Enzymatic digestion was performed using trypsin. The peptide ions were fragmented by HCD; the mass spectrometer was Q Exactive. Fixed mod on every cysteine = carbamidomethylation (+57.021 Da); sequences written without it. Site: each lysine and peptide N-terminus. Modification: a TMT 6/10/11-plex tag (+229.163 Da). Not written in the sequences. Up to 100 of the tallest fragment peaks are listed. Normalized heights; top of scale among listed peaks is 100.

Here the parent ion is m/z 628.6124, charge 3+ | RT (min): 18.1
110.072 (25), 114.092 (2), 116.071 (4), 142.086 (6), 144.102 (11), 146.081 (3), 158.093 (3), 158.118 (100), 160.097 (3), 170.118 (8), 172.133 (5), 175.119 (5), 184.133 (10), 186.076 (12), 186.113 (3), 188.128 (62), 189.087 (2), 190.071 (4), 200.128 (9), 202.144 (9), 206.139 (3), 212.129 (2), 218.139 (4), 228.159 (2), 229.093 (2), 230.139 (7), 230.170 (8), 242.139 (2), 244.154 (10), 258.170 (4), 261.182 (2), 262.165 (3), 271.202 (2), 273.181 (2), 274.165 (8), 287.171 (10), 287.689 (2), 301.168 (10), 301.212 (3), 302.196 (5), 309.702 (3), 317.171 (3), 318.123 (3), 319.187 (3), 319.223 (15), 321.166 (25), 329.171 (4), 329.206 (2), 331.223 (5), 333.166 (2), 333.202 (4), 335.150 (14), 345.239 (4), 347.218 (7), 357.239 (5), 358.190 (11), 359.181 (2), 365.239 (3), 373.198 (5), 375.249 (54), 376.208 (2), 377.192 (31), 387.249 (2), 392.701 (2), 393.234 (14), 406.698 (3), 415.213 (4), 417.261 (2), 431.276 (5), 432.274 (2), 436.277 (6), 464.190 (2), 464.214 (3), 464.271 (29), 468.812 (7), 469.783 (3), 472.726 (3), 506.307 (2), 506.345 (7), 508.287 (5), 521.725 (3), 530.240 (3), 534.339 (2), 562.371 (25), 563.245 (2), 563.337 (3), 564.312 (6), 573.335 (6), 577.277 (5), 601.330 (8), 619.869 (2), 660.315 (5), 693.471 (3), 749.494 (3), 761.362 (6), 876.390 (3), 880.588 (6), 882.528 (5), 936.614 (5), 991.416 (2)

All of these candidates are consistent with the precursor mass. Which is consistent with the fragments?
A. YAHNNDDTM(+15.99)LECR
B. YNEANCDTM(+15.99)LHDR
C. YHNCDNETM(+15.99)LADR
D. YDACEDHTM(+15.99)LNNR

The answer is A.

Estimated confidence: near certain
Labelled peaks: {"175.119": "y1", "335.150": "y2", "464.190": "y3", "577.277": "y4", "393.234": "b1", "464.271": "b2", "601.330": "b3", "301.168": "b3^2", "358.190": "b4^2", "415.213": "b5^2", "472.726": "b6^2", "530.240": "b7^2", "158.093": "y1-NH3", "318.123": "y2-NH3", "660.315": "y5-CH4SO", "761.362": "y6-CH4SO", "876.390": "y7-CH4SO", "991.416": "y8-CH4SO", "406.698": "b5-NH3^2", "464.214": "b6-NH3^2", "521.725": "b7-NH3^2", "365.239": "a1", "436.277": "a2", "573.335": "a3", "110.072": "immonium H", "230.170": "whole tag"}